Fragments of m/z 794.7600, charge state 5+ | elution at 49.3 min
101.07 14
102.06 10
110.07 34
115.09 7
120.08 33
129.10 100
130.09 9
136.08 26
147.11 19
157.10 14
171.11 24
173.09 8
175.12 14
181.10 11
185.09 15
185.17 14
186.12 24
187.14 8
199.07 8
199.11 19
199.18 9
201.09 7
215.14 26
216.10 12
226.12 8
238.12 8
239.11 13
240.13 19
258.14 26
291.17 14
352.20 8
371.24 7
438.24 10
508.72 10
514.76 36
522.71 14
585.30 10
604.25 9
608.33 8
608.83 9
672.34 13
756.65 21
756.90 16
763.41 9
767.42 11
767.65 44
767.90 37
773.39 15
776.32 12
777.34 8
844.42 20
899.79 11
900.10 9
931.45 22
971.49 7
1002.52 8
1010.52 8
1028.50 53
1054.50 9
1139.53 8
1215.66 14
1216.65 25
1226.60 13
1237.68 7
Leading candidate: DSGKSEESSHYSTEKESEKTAESQTPTPSATSFFSGK as its M+1 isotope
How sure: tentative
Other possibilities: DSGKSEESSHYSTEKESEKTAESQ[Deamidated]TPTPSATSFFSGK - tentative
Either deamidation, or the instrument picked a heavier isotope.
Source protein: Double-stranded RNA-specific adenosine deaminase (ADAR, P55265) | Protein's organism: Homo sapiens | Measured neutral mass: 3968.764 Da (M+1 peak)
Peaks accounted for under the best match: 101.07 Imm-Q | 102.06 Imm-E | 110.07 Imm-H | 120.08 Imm-F | 129.10 y1-18 | 130.09 y1-17 | 136.08 Imm-Y | 147.11 y1 | 186.12 y2-18 | 291.17 y3 | 438.24 y4 | 514.76 y10(2+) | 522.71 b10(2+) | 585.30 y5 | 672.34 y6 | 773.39 y7 | 844.42 y8 | 931.45 y9 | 1028.50 y10 | 1226.60 y12

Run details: Sample origin: Homo sapiens. Proteolysis: trypsin. Dissociation method: HCD.